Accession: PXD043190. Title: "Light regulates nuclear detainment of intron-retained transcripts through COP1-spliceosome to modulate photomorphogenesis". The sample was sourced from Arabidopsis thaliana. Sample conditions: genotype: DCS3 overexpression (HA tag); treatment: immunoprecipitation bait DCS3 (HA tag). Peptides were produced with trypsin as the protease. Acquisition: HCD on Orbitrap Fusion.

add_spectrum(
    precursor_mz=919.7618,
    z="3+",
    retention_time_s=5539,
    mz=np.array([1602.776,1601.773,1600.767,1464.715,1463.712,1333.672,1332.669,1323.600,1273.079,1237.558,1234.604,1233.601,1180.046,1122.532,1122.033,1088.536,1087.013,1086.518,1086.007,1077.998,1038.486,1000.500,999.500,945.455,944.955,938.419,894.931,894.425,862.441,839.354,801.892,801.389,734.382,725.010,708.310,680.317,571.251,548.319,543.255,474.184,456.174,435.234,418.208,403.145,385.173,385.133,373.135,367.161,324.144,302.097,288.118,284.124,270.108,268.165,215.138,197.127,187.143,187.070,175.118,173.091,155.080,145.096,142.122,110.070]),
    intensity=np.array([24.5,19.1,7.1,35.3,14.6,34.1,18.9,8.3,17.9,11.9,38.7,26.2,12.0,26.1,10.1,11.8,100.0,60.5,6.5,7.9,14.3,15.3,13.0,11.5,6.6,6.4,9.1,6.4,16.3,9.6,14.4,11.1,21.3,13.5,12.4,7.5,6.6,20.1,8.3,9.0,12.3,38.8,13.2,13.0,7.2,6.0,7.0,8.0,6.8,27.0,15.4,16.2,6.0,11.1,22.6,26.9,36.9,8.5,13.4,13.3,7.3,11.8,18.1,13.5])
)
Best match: ITADDAPGETWHMVFSHQGEIPYR
Probability correct: 99%
PTMs: none
Formula: C123H177N33O38S
Calculated mass: 2756.2653 Da
Matched intensity: 45%
Cleavages seen: 12 of 23
Measured neutral mass: 2756.264 Da
Order not shown by the fragments: I1-T2, A3-A6, P7-W11, F15-S16, G19-E20, P22-Y23
Ion assignments: 110.070 = imm(H), 175.118 = y1, 187.143 = a2, 197.127 = b2-H2O, 215.138 = b2, 268.165 = b3-H2O, 270.108 = TAD-H2O internal, 284.124 = DAP internal, 288.118 = TAD internal, 302.097 = ADD internal, 373.135 = ADDA internal, 385.173 = PGET internal, 403.145 = TADD internal, 418.208 = y3-NH3, 435.234 = y3, 548.319 = y4, 571.251 = PGETW internal, 708.310 = PGETWH internal, 734.382 = y6, 862.441 = y7, 999.500 = y8, 1000.500 = y8 iso1, 1086.007 = y18++, 1233.601 = y10, 1234.604 = y10 iso1, 1332.669 = y11, 1463.712 = y12, 1600.767 = y13